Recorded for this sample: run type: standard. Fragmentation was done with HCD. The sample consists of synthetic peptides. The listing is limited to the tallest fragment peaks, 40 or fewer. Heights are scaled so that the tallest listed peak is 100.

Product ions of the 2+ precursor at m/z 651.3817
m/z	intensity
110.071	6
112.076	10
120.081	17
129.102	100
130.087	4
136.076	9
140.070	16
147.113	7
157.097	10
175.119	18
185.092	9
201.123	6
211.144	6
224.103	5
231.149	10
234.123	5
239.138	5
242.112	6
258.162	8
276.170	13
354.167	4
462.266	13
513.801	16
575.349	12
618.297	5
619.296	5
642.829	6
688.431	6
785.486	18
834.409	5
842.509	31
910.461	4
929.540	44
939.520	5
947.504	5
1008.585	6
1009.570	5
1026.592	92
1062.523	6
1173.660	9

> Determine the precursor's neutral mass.
1300.749 Da, where the mass equals 2 times (m/z − 1.00728).

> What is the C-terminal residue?
Residue: arginine (R).

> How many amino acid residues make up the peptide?
Residues: 12.

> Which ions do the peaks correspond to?
175.119 y1+; 462.266 y4+; 575.349 y5+; 688.431 y6+; 785.486 y7+; 842.509 y8+; 929.540 y9+; 1026.592 y10+; 513.801 y10++; 1173.660 y11+; 276.170 b2+; 1008.585 y10-H2O+; 1009.570 y10-NH3+; 258.162 b2-H2O+; 157.097 PS-CO internal; 185.092 PS internal; 211.144 PL internal; 224.103 PSG-H2O internal; 242.112 PSG internal; 120.081 F immonium

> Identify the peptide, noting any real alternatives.
KFPSGPLLTSVR
Est. probability: 0.99

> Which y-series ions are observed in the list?
y1, y4, y5, y6, y7, y8, y9, y10 and y11.

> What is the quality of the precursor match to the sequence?
The calculated value is m/z 651.3824, and the resulting error is -1.1 ppm.